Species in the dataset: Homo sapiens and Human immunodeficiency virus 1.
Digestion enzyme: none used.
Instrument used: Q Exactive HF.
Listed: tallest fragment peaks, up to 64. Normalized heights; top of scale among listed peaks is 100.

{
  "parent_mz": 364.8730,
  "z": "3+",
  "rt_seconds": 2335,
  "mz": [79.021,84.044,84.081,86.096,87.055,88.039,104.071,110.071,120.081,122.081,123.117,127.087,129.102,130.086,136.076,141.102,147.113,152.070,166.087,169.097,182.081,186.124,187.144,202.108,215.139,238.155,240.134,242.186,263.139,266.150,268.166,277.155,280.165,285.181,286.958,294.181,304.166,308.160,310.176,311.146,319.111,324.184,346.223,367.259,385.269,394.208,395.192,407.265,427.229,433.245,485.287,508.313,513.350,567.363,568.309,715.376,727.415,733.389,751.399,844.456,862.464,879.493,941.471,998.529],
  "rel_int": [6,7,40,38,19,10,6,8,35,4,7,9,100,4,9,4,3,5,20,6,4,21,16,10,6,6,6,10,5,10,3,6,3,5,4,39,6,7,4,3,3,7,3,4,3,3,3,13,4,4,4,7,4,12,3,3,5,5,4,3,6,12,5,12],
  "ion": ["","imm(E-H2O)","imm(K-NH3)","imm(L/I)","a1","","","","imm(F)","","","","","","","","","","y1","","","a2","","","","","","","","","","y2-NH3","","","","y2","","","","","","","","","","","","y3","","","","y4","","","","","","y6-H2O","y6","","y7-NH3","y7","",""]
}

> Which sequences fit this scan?
#1 NVKENTIKF [0.99]

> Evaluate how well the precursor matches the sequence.
The expected m/z is 364.8731, making the error -0.3 ppm.

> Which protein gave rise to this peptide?
Protein LSM14 homolog B (LSM14B, Q9BX40, Homo sapiens), residues 241 to 249.

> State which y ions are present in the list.
y1, y2, y3, y4, y6 and y7.